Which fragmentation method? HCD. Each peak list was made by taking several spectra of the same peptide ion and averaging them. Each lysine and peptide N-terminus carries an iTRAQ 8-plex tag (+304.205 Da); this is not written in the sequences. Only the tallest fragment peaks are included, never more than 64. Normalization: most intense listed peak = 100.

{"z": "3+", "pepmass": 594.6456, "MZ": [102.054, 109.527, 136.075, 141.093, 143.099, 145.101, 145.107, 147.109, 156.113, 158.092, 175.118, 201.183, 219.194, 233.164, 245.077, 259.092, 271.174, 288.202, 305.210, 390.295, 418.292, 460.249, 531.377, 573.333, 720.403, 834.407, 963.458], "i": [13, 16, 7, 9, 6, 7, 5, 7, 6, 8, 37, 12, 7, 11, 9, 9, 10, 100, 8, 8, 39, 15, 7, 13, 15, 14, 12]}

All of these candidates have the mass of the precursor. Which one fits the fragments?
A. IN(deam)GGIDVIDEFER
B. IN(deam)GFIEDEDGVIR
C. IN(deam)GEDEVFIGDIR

Answer: C, IN(deam)GEDEVFIGDIR. b and y ions with a match: 2 for A, 3 for B and 8 for C.

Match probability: 0.99
Peak labels: 288.20 = y2 | 418.29 = b1 | 175.12 = y1 | 720.40 = y6 | 460.25 = y4 | 834.41 = b5 | 573.33 = y5 | 102.05 = immonium E | 963.46 = b6 | 271.17 = y2-NH3 | 245.08 = internal ED | 305.21 = tag ion | 390.30 = a1 | 158.09 = y1-NH3